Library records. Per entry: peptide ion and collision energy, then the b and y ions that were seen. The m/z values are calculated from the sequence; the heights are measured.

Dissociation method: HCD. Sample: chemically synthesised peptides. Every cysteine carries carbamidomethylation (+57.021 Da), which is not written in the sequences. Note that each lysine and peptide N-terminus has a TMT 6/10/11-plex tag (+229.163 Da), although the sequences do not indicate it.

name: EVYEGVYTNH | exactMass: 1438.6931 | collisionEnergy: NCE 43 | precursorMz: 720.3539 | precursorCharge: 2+
156.08:62 (y1) | 270.12:8 (y2) | 359.21:63 (b1) | 371.17:3 (y3) | 458.28:55 (b2)
534.23:1 (y4) | 621.34:38 (b3) | 750.39:44 (b4) | 807.41:100 (b5) | 906.48:23 (b6)
1069.54:3 (b7)

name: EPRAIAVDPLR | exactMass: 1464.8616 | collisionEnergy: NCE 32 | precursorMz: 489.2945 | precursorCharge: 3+
175.12:11 (y1) | 306.69:3 (b3^2) | 359.21:13 (b1) | 385.26:53 (y3) | 434.27:2 (b6^2)
483.80:4 (b7^2) | 500.28:2 (y4) | 541.31:100 (b8^2) | 554.34:19 (y10^2) | 589.84:7 (b9^2)
599.35:2 (y5) | 646.38:4 (b10^2) | 670.39:4 (y6) | 783.47:2 (y7) | 854.51:2 (y8)
1081.62:1 (b8)

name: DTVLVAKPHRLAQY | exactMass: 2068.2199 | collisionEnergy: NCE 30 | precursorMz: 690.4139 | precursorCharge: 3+
182.08:8 (y1) | 310.14:5 (y2) | 345.20:33 (b1) | 442.74:3 (y7^2) | 446.24:8 (b2)
545.31:13 (b3) | 593.38:100 (b7^2) | 621.37:20 (y8^2) | 641.91:3 (b8^2) | 650.36:6 (y5)
656.89:12 (y9^2) | 658.40:23 (b4) | 706.42:7 (y10^2) | 710.44:16 (b9^2) | 757.47:11 (b5)
762.96:9 (y11^2) | 812.50:6 (y12^2) | 828.50:6 (b6) | 863.02:16 (y13^2) | 880.55:4 (b12^2)
884.47:40 (y7) | 1312.77:4 (y9)

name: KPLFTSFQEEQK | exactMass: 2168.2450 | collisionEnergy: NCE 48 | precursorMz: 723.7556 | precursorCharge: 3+
294.22:41 (b1^2) | 317.19:4 (y3^2) | 342.74:18 (b2^2) | 376.28:75 (y1) | 399.29:66 (b3^2)
472.82:61 (b4^2) | 504.33:39 (y2) | 523.34:38 (b5^2) | 566.86:26 (b6^2) | 587.43:100 (b1)
633.38:27 (y3) | 684.48:8 (b2) | 762.42:24 (y4) | 797.56:15 (b3) | 890.48:10 (y5)
944.63:11 (b4) | 1045.68:5 (b5)

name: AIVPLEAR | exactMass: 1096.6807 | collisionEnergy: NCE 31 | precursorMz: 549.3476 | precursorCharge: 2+
175.12:46 (y1) | 246.16:67 (y2) | 301.21:30 (b1) | 414.29:39 (b2) | 513.36:100 (b3)
585.34:33 (y5) | 610.41:1 (b4) | 684.40:22 (y6) | 723.50:27 (b5) | 797.49:31 (y7)
852.54:59 (b6) | 923.58:20 (b7)

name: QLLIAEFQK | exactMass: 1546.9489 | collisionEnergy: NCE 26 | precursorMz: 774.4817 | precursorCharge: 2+
358.23:63 (b1) | 376.28:44 (y1) | 471.31:68 (b2) | 504.33:24 (y2) | 584.40:100 (b3)
651.40:43 (y3) | 697.48:92 (b4) | 768.52:39 (b5) | 780.45:34 (y4) | 851.48:97 (y5)
897.56:40 (b6) | 964.57:88 (y6) | 1044.63:19 (b7) | 1077.65:59 (y7) | 1172.69:15 (b8)
1190.73:64 (y8)

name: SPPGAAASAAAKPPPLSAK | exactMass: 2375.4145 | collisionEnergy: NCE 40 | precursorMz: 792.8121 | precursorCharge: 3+
317.20:55 (b1) | 372.74:7 (y5^2) | 376.28:32 (y1) | 414.26:3 (b2) | 421.27:35 (y6^2)
447.31:18 (y2) | 469.80:8 (y7^2) | 534.34:37 (y3) | 568.33:5 (b4) | 639.37:14 (b5)
647.43:11 (y4) | 648.43:8 (y8^2) | 683.94:3 (y9^2) | 710.40:11 (b6) | 719.46:4 (y10^2)
719.92:33 (b12^2) | 744.48:55 (y5) | 754.98:2 (y11^2) | 768.45:3 (b13^2) | 781.44:15 (b7)
798.50:4 (y12^2) | 834.02:2 (y13^2) | 841.53:74 (y6) | 868.47:9 (b8) | 905.05:2 (y15^2)
933.56:2 (y16^2) | 938.59:100 (y7) | 982.09:2 (y17^2) | 1010.55:14 (b10) | 1030.62:3 (y18^2)
1081.58:11 (b11) | 1295.85:2 (y8) | 1366.88:1 (y9) | 1437.92:1 (y10) | 1438.84:3 (b12)

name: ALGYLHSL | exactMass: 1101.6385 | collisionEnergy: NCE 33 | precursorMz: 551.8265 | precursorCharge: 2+
110.07:95 (immonium H) | 132.10:7 (y1) | 219.13:11 (y2) | 301.21:6 (b1) | 356.19:17 (y3)
414.29:7 (b2) | 442.76:28 (b6^2) | 471.31:10 (b3) | 486.28:24 (b7^2) | 634.38:58 (b4)
747.46:100 (b5)

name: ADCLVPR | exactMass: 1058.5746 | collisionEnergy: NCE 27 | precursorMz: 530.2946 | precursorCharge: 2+
175.12:16 (y1) | 272.17:28 (y2) | 301.21:11 (b1) | 371.24:6 (y3) | 416.23:100 (b2)
484.32:4 (y4) | 576.26:11 (b3) | 644.35:81 (y5) | 689.35:24 (b4) | 759.38:9 (y6)
788.42:61 (b5) | 885.47:4 (b6)

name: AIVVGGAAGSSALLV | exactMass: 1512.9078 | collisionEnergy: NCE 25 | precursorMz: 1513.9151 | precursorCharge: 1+
301.21:6 (b1) | 414.29:20 (b2) | 513.36:30 (b3) | 612.43:62 (b4) | 669.45:17 (b5)
726.47:14 (b6) | 797.51:42 (b7) | 868.55:53 (b8) | 902.49:6 (y11) | 925.57:17 (b9)
1012.60:31 (b10) | 1099.63:27 (b11) | 1170.67:40 (b12) | 1283.75:98 (b13) | 1396.84:100 (b14)

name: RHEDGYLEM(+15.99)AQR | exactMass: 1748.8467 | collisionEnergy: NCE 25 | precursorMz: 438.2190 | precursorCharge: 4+
175.12:8 (y1) | 261.13:6 (y4^2) | 303.18:11 (y2) | 325.65:1 (y5^2) | 329.83:2 (b6^3)
374.21:33 (y3) | 384.20:9 (b4^2) | 410.54:1 (b8^3) | 412.71:13 (b5^2) | 459.55:1 (b9^3)
494.25:100 (b6^2) | 521.25:26 (y4) | 550.79:69 (b7^2) | 615.31:46 (b8^2) | 650.29:10 (y5)
688.83:5 (b9^2) | 987.48:3 (b6)

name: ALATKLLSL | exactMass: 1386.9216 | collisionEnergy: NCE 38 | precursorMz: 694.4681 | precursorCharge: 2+
219.13:4 (y2) | 301.21:49 (b1) | 414.29:34 (b2) | 472.32:55 (b5^2) | 485.33:25 (b3)
528.86:99 (b6^2) | 585.40:100 (b7^2) | 586.38:13 (b4) | 628.92:50 (b8^2) | 802.56:9 (y5)
903.61:14 (y6) | 943.63:2 (b5) | 974.64:17 (y7) | 1056.72:1 (b6) | 1087.73:16 (y8)

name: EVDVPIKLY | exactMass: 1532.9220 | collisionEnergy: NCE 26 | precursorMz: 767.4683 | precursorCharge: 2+
359.21:27 (b1) | 458.28:17 (b2) | 573.31:100 (b3) | 620.39:15 (b7^2) | 652.42:11 (y3)
672.38:46 (b4) | 676.93:18 (b8^2) | 769.43:8 (b5) | 862.56:40 (y5) | 882.51:8 (b6)
961.63:34 (y6) | 1076.66:7 (y7) | 1175.72:5 (y8)